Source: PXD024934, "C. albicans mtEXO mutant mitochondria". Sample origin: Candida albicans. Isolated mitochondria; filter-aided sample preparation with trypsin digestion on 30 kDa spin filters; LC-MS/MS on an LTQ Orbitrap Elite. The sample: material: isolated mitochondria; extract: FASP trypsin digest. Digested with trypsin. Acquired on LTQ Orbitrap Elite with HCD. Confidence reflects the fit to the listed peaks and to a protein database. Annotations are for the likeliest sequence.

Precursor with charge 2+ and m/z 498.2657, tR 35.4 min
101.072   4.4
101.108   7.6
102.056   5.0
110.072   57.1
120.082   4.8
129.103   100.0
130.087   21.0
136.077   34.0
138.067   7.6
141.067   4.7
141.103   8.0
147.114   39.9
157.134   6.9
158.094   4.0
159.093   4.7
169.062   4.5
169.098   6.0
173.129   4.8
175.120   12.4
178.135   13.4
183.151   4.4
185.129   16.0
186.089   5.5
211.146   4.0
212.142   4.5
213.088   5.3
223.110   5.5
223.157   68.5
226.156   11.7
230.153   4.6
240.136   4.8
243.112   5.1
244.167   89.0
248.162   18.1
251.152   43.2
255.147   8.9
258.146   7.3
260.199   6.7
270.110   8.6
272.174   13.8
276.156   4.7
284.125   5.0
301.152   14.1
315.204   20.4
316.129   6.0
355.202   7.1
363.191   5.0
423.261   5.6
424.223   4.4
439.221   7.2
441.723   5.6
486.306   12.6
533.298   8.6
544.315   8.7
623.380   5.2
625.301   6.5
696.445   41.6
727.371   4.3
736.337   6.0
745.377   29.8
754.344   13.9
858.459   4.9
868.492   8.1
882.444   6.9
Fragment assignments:
y1	147.114
y2	248.162
y3	363.191
y5	533.298
y7	745.377
y8	858.459
b2	251.152
y1-H2O	129.103
y1-NH3	130.087
y2-H2O	230.153
y5-H2O^2+	258.146
y7-H2O	727.371
a2	223.157
int PDG	270.110
imm. K	101.108
imm. H	110.072
Proposed sequence: HLPDGLDTK
Estimated confidence: very high, 99%
Modifications: none | Mass error: +8.5 ppm | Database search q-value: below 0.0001